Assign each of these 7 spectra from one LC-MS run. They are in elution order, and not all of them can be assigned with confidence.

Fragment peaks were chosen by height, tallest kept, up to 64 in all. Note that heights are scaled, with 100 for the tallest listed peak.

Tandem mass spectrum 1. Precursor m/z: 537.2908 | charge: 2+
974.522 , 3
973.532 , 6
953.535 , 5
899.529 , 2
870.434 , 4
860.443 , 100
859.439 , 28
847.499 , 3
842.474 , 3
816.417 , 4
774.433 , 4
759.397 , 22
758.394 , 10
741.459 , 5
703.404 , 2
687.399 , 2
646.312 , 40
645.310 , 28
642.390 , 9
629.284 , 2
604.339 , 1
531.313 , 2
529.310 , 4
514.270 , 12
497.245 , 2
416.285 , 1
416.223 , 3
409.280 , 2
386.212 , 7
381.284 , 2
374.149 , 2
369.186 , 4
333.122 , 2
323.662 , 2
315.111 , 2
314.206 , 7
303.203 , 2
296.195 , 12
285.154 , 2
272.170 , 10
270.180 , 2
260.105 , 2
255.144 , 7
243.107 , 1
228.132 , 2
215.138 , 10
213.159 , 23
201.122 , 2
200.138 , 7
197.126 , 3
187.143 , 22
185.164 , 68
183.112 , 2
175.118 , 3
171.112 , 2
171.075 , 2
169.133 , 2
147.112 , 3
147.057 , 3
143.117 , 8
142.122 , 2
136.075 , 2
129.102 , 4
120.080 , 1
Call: C[+71.0371]GTVLLSGPR (fairly high)
What each peak is:
974.522 , 3 "?"
973.532 , 6 "?"
953.535 , 5 "?"
899.529 , 2 "y9+"
870.434 , 4 "?"
860.443 , 100 "?"
859.439 , 28 "?"
847.499 , 3 "?"
842.474 , 3 "?"
816.417 , 4 "?"
774.433 , 4 "?"
759.397 , 22 "?"
758.394 , 10 "?"
741.459 , 5 "y7+"
703.404 , 2 "?"
687.399 , 2 "?"
646.312 , 40 "?"
645.310 , 28 "?"
642.390 , 9 "y6+"
629.284 , 2 "?"
604.339 , 1 "?"
531.313 , 2 "?"
529.310 , 4 "y5+"
514.270 , 12 "?"
497.245 , 2 "?"
416.285 , 1 "?"
416.223 , 3 "y4+"
409.280 , 2 "?"
386.212 , 7 "?"
381.284 , 2 "?"
374.149 , 2 "?"
369.186 , 4 "?"
333.122 , 2 "b3+"
323.662 , 2 "?"
315.111 , 2 "b3-H2O+"
314.206 , 7 "?"
303.203 , 2 "?"
296.195 , 12 "?"
285.154 , 2 "?"
272.170 , 10 "y2+"
270.180 , 2 "?"
260.105 , 2 "?"
255.144 , 7 "y2-NH3+"
243.107 , 1 "?"
228.132 , 2 "?"
215.138 , 10 "?"
213.159 , 23 "?"
201.122 , 2 "?"
200.138 , 7 "?"
197.126 , 3 "?"
187.143 , 22 "?"
185.164 , 68 "?"
183.112 , 2 "?"
175.118 , 3 "y1+"
171.112 , 2 "?"
171.075 , 2 "?"
169.133 , 2 "?"
147.112 , 3 "?"
147.057 , 3 "a1+"
143.117 , 8 "?"
142.122 , 2 "?"
136.075 , 2 "?"
129.102 , 4 "?"
120.080 , 1 "?"

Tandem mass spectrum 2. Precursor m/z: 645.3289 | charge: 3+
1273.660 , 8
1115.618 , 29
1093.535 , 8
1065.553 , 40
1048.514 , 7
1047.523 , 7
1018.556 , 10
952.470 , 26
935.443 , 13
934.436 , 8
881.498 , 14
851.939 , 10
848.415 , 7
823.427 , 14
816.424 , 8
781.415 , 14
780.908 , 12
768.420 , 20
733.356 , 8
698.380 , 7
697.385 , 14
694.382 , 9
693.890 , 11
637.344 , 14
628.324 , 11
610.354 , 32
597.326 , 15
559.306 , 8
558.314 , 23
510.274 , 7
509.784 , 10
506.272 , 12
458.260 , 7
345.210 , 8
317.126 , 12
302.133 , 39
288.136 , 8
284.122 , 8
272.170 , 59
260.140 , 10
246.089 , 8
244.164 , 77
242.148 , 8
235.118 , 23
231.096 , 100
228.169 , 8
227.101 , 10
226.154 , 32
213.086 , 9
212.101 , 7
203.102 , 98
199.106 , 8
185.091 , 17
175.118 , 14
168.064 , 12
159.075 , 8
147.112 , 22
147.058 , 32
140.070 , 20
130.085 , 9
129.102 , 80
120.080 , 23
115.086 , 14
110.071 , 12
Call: TEAAC[+71.0371]LSAPHLASPPATPK picked at isotope +1 (fairly high)
What each peak is:
1273.660 , 8 "y13+"
1115.618 , 29 "y11+"
1093.535 , 8 "?"
1065.553 , 40 "?"
1048.514 , 7 "?"
1047.523 , 7 "?"
1018.556 , 10 "y10+"
952.470 , 26 "?"
935.443 , 13 "?"
934.436 , 8 "?"
881.498 , 14 "y9+"
851.939 , 10 "y17++"
848.415 , 7 "?"
823.427 , 14 "?"
816.424 , 8 "y16++"
781.415 , 14 "y15++ M+1"
780.908 , 12 "y15++"
768.420 , 20 "y8+"
733.356 , 8 "?"
698.380 , 7 "?"
697.385 , 14 "y7+"
694.382 , 9 "?"
693.890 , 11 "y14++"
637.344 , 14 "y13++"
628.324 , 11 "?"
610.354 , 32 "y6+"
597.326 , 15 "?"
559.306 , 8 "?"
558.314 , 23 "y11++"
510.274 , 7 "?"
509.784 , 10 "y10++"
506.272 , 12 "int PHLAS"
458.260 , 7 "?"
345.210 , 8 "y3+"
317.126 , 12 "int AAC[+71.0371]"
302.133 , 39 "b3+"
288.136 , 8 "int C[+71.0371]L"
284.122 , 8 "b3-H2O+"
272.170 , 59 "?"
260.140 , 10 "int C[+71.0371]L-CO"
246.089 , 8 "int AC[+71.0371]"
244.164 , 77 "y2+"
242.148 , 8 "?"
235.118 , 23 "int PH"
231.096 , 100 "b2+"
228.169 , 8 "?"
227.101 , 10 "?"
226.154 , 32 "y2-H2O+"
213.086 , 9 "b2-H2O+"
212.101 , 7 "?"
203.102 , 98 "a2+"
199.106 , 8 "int TP"
185.091 , 17 "int SP"
175.118 , 14 "?"
168.064 , 12 "?"
159.075 , 8 "int SA"
147.112 , 22 "y1+"
147.058 , 32 "?"
140.070 , 20 "?"
130.085 , 9 "y1-NH3+"
129.102 , 80 "y1-H2O+"
120.080 , 23 "?"
115.086 , 14 "?"
110.071 , 12 "H immonium"

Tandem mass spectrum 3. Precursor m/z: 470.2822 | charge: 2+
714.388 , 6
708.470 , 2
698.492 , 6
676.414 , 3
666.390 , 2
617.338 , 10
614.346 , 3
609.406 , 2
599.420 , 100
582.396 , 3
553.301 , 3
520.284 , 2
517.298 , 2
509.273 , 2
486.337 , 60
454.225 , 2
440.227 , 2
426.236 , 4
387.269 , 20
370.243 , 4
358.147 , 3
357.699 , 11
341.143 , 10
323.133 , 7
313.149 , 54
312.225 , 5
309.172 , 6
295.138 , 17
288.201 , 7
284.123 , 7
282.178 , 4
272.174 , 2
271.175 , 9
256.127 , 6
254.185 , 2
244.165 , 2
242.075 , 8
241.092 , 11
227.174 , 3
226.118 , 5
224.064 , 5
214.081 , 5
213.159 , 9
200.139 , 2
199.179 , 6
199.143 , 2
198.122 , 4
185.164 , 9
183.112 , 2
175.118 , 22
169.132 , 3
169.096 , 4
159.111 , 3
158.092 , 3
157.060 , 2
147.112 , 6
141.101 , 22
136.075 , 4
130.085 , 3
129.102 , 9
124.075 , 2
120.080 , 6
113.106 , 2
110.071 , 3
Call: GD[Dehydrated]SVIVVLR (low) / GDS[Dehydrated]VIVVLR (low)
What each peak is (best match):
714.388 , 6 "?"
708.470 , 2 "?"
698.492 , 6 "y6+"
676.414 , 3 "?"
666.390 , 2 "?"
617.338 , 10 "?"
614.346 , 3 "?"
609.406 , 2 "?"
599.420 , 100 "y5+"
582.396 , 3 "y5-NH3+"
553.301 , 3 "?"
520.284 , 2 "?"
517.298 , 2 "?"
509.273 , 2 "?"
486.337 , 60 "y4+"
454.225 , 2 "b5+"
440.227 , 2 "?"
426.236 , 4 "?"
387.269 , 20 "y3+"
370.243 , 4 "y3-NH3+"
358.147 , 3 "?"
357.699 , 11 "?"
341.143 , 10 "b4+"
323.133 , 7 "b4-H2O+"
313.149 , 54 "a4+"
312.225 , 5 "int VIV"
309.172 , 6 "?"
295.138 , 17 "?"
288.201 , 7 "y2+"
284.123 , 7 "int D[Dehydrated]SV"
282.178 , 4 "?"
272.174 , 2 "?"
271.175 , 9 "y2-NH3+"
256.127 , 6 "?"
254.185 , 2 "?"
244.165 , 2 "?"
242.075 , 8 "b3+"
241.092 , 11 "?"
227.174 , 3 "?"
226.118 , 5 "?"
224.064 , 5 "b3-H2O+"
214.081 , 5 "a3+"
213.159 , 9 "int VI"
200.139 , 2 "?"
199.179 , 6 "?"
199.143 , 2 "int VV"
198.122 , 4 "?"
185.164 , 9 "int VI-CO"
183.112 , 2 "?"
175.118 , 22 "y1+"
169.132 , 3 "?"
169.096 , 4 "?"
159.111 , 3 "?"
158.092 , 3 "y1-NH3+"
157.060 , 2 "?"
147.112 , 6 "?"
141.101 , 22 "?"
136.075 , 4 "?"
130.085 , 3 "?"
129.102 , 9 "?"
124.075 , 2 "?"
120.080 , 6 "?"
113.106 , 2 "?"
110.071 , 3 "?"

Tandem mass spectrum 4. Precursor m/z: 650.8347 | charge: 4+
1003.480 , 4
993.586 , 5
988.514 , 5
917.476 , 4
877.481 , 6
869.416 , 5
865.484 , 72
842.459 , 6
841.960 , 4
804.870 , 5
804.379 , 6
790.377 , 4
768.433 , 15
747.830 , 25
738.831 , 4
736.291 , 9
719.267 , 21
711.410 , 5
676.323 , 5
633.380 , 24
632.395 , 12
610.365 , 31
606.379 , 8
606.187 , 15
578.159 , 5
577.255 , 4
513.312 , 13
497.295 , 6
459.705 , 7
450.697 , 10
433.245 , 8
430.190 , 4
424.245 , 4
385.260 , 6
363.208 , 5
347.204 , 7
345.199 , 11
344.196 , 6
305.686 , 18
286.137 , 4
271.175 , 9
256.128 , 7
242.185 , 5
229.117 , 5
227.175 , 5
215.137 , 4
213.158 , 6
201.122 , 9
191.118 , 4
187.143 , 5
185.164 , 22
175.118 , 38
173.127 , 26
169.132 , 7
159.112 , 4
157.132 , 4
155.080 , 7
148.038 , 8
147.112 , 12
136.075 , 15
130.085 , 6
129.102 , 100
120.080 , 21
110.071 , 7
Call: M[Oxidation]S[Dehydrated]EMELKAFGSGIDIKPGTPPIAGR (very low) / M[Oxidation]SE[Dehydrated]MELKAFGSGIDIKPGTPPIAGR (very low) / M[Oxidation]SEME[Dehydrated]LKAFGSGIDIKPGTPPIAGR (very low) / MS[Dehydrated]EM[Oxidation]ELKAFGSGIDIKPGTPPIAGR (very low)
What each peak is (best match):
1003.480 , 4 "?"
993.586 , 5 "y10+"
988.514 , 5 "?"
917.476 , 4 "?"
877.481 , 6 "y18++"
869.416 , 5 "?"
865.484 , 72 "y9+"
842.459 , 6 "y17++ M+1"
841.960 , 4 "y17++"
804.870 , 5 "?"
804.379 , 6 "b15++"
790.377 , 4 "?"
768.433 , 15 "y8+"
747.830 , 25 "b14++"
738.831 , 4 "b14-H2O++"
736.291 , 9 "?"
719.267 , 21 "b6+"
711.410 , 5 "y7+"
676.323 , 5 "?"
633.380 , 24 "?"
632.395 , 12 "?"
610.365 , 31 "y6+"
606.379 , 8 "?"
606.187 , 15 "b5+"
578.159 , 5 "?"
577.255 , 4 "?"
513.312 , 13 "y5+"
497.295 , 6 "y10++"
459.705 , 7 "b8++"
450.697 , 10 "b8-H2O++"
433.245 , 8 "y9++"
430.190 , 4 "?"
424.245 , 4 "y9-H2O++"
385.260 , 6 "?"
363.208 , 5 "?"
347.204 , 7 "y7-H2O++"
345.199 , 11 "?"
344.196 , 6 "?"
305.686 , 18 "y6++"
286.137 , 4 "int GID"
271.175 , 9 "?"
256.128 , 7 "int PGT"
242.185 , 5 "int LK"
229.117 , 5 "int ID"
227.175 , 5 "?"
215.137 , 4 "?"
213.158 , 6 "?"
201.122 , 9 "int ID-CO"
191.118 , 4 "?"
187.143 , 5 "?"
185.164 , 22 "?"
175.118 , 38 "y1+"
173.127 , 26 "?"
169.132 , 7 "?"
159.112 , 4 "?"
157.132 , 4 "?"
155.080 , 7 "int PG"
148.038 , 8 "?"
147.112 , 12 "?"
136.075 , 15 "?"
130.085 , 6 "?"
129.102 , 100 "?"
120.080 , 21 "F immonium"
110.071 , 7 "?"

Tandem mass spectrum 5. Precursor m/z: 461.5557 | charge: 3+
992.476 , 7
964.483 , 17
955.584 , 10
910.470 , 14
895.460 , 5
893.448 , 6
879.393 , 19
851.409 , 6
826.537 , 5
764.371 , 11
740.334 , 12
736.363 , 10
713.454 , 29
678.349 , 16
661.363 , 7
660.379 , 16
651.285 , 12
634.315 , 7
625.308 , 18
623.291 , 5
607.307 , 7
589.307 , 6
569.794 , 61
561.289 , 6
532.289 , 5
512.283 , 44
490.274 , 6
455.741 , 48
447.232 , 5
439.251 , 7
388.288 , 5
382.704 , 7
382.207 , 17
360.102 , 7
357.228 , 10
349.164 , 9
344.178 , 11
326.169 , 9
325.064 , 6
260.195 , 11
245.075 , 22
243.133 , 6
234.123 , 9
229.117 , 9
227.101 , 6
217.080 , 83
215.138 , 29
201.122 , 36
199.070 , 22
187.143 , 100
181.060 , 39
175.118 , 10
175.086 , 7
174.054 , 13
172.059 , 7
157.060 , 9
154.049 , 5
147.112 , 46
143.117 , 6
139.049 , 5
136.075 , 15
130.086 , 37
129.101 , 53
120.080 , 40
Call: DEDLFREW[Dioxidation]LK (fairly high)
What each peak is:
992.476 , 7 "?"
964.483 , 17 "?"
955.584 , 10 "?"
910.470 , 14 "y6+"
895.460 , 5 "?"
893.448 , 6 "y6-NH3+"
879.393 , 19 "?"
851.409 , 6 "?"
826.537 , 5 "?"
764.371 , 11 "?"
740.334 , 12 "?"
736.363 , 10 "?"
713.454 , 29 "?"
678.349 , 16 "?"
661.363 , 7 "?"
660.379 , 16 "?"
651.285 , 12 "int FREW[Dioxidation]"
634.315 , 7 "y9++"
625.308 , 18 "y9-H2O++"
623.291 , 5 "?"
607.307 , 7 "y4+"
589.307 , 6 "?"
569.794 , 61 "y8++"
561.289 , 6 "y8-NH3++"
532.289 , 5 "int DLFR"
512.283 , 44 "y7++"
490.274 , 6 "?"
455.741 , 48 "y6++"
447.232 , 5 "y6-NH3++"
439.251 , 7 "?"
388.288 , 5 "?"
382.704 , 7 "?"
382.207 , 17 "y5++"
360.102 , 7 "b3+"
357.228 , 10 "?"
349.164 , 9 "?"
344.178 , 11 "?"
326.169 , 9 "?"
325.064 , 6 "?"
260.195 , 11 "y2+"
245.075 , 22 "b2+"
243.133 , 6 "?"
234.123 , 9 "?"
229.117 , 9 "int DL"
227.101 , 6 "?"
217.080 , 83 "a2+"
215.138 , 29 "?"
201.122 , 36 "int DL-CO"
199.070 , 22 "?"
187.143 , 100 "?"
181.060 , 39 "?"
175.118 , 10 "?"
175.086 , 7 "?"
174.054 , 13 "?"
172.059 , 7 "?"
157.060 , 9 "?"
154.049 , 5 "?"
147.112 , 46 "y1+"
143.117 , 6 "?"
139.049 , 5 "?"
136.075 , 15 "?"
130.086 , 37 "y1-NH3+"
129.101 , 53 "y1-H2O+"
120.080 , 40 "F immonium"

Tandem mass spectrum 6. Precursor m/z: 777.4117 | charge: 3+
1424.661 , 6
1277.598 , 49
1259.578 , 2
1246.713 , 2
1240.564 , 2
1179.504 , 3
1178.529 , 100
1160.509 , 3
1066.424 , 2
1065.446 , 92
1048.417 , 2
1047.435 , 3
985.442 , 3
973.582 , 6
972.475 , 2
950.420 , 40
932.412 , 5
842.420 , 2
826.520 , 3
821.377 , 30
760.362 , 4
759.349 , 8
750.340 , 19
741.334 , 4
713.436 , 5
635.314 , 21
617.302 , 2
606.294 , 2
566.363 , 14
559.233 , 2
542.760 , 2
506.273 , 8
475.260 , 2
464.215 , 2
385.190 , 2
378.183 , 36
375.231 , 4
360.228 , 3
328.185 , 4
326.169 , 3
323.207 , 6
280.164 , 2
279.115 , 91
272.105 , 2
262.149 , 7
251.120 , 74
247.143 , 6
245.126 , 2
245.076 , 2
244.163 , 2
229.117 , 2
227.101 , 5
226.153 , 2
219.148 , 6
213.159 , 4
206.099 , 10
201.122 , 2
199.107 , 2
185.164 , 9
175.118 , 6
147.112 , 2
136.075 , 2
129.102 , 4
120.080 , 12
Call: PC[+71.0371]IC[+71.0371]TVPEVSSVFIFPPKPK (fairly high)
What each peak is:
1424.661 , 6 "?"
1277.598 , 49 "?"
1259.578 , 2 "?"
1246.713 , 2 "y11+"
1240.564 , 2 "b11-H2O+"
1179.504 , 3 "?"
1178.529 , 100 "?"
1160.509 , 3 "?"
1066.424 , 2 "?"
1065.446 , 92 "?"
1048.417 , 2 "?"
1047.435 , 3 "?"
985.442 , 3 "b8+"
973.582 , 6 "y8+"
972.475 , 2 "?"
950.420 , 40 "?"
932.412 , 5 "?"
842.420 , 2 "?"
826.520 , 3 "y7+"
821.377 , 30 "?"
760.362 , 4 "?"
759.349 , 8 "b6+"
750.340 , 19 "?"
741.334 , 4 "b6-H2O+"
713.436 , 5 "y6+"
635.314 , 21 "?"
617.302 , 2 "?"
606.294 , 2 "?"
566.363 , 14 "y5+"
559.233 , 2 "b4+"
542.760 , 2 "?"
506.273 , 8 "?"
475.260 , 2 "?"
464.215 , 2 "?"
385.190 , 2 "b3+"
378.183 , 36 "?"
375.231 , 4 "?"
360.228 , 3 "?"
328.185 , 4 "?"
326.169 , 3 "?"
323.207 , 6 "?"
280.164 , 2 "?"
279.115 , 91 "?"
272.105 , 2 "b2+"
262.149 , 7 "?"
251.120 , 74 "?"
247.143 , 6 "?"
245.126 , 2 "?"
245.076 , 2 "?"
244.163 , 2 "y2+"
229.117 , 2 "?"
227.101 , 5 "?"
226.153 , 2 "y2-H2O+"
219.148 , 6 "?"
213.159 , 4 "?"
206.099 , 10 "?"
201.122 , 2 "?"
199.107 , 2 "?"
185.164 , 9 "?"
175.118 , 6 "?"
147.112 , 2 "y1+"
136.075 , 2 "?"
129.102 , 4 "y1-H2O+"
120.080 , 12 "F immonium"

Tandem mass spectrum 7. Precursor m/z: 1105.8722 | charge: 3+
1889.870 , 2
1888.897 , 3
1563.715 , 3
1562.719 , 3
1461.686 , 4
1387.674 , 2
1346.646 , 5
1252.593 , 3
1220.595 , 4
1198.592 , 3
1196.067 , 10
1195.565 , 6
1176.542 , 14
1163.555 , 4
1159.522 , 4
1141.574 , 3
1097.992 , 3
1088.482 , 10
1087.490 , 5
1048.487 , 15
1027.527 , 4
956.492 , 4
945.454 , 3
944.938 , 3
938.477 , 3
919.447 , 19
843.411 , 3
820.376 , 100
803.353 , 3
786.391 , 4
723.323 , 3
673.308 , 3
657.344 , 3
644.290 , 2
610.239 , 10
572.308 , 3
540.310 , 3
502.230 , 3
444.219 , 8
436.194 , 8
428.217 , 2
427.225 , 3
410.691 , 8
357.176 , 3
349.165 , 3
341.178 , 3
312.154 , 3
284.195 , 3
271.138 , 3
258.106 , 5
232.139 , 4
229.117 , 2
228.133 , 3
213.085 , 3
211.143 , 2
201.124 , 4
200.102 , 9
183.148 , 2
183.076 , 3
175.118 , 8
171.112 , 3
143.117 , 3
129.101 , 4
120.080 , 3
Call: GILSSQAEGLANGPDVLETDGLQEVPLC[+71.0371]SC[+71.0371]R picked at isotope +2 (fairly high)
What each peak is:
1889.870 , 2 "?"
1888.897 , 3 "?"
1563.715 , 3 "y29-NH3++"
1562.719 , 3 "y13+"
1461.686 , 4 "y12+"
1387.674 , 2 "?"
1346.646 , 5 "y11+"
1252.593 , 3 "?"
1220.595 , 4 "?"
1198.592 , 3 "b13+"
1196.067 , 10 "?"
1195.565 , 6 "?"
1176.542 , 14 "y9+"
1163.555 , 4 "?"
1159.522 , 4 "y9-NH3+"
1141.574 , 3 "b12+"
1097.992 , 3 "?"
1088.482 , 10 "?"
1087.490 , 5 "?"
1048.487 , 15 "y8+"
1027.527 , 4 "b11+"
956.492 , 4 "b10+"
945.454 , 3 "?"
944.938 , 3 "?"
938.477 , 3 "b10-H2O+"
919.447 , 19 "y7+"
843.411 , 3 "b9+"
820.376 , 100 "y6+"
803.353 , 3 "y6-NH3+"
786.391 , 4 "b8+"
723.323 , 3 "y5+"
673.308 , 3 "?"
657.344 , 3 "b7+"
644.290 , 2 "?"
610.239 , 10 "y4+"
572.308 , 3 "?"
540.310 , 3 "?"
502.230 , 3 "?"
444.219 , 8 "?"
436.194 , 8 "y3+"
428.217 , 2 "?"
427.225 , 3 "?"
410.691 , 8 "y6++"
357.176 , 3 "int QEV"
349.165 , 3 "y2+"
341.178 , 3 "?"
312.154 , 3 "int PDV"
284.195 , 3 "b3+"
271.138 , 3 "?"
258.106 , 5 "int QE"
232.139 , 4 "?"
229.117 , 2 "int EV"
228.133 , 3 "?"
213.085 , 3 "int PD"
211.143 , 2 "int PL"
201.124 , 4 "int LS"
200.102 , 9 "int QA"
183.148 , 2 "int PL-CO"
183.076 , 3 "?"
175.118 , 8 "y1+"
171.112 , 3 "b2+"
143.117 , 3 "a2+"
129.101 , 4 "?"
120.080 , 3 "?"

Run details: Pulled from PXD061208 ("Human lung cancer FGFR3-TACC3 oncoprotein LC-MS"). The sample was taken from Homo sapiens. The study looks for interaction partners that may mediate oncogenesis driven by the FGFR3-TACC3 fusion in lung cancer. FLAG immunoprecipitates from A549 cells expressing FGFR3 or one of two FGFR3-TACC3 fusion variants (FTS, FTL) were analysed by label-free quantitative proteomics. Experimental condition: strain: A549; material: cell lysate immunoprecipitate; extract: anti-FLAG immunoprecipitation. Protease used: trypsin. MS2 spectra: HCD, acquired on Orbitrap Exploris 480.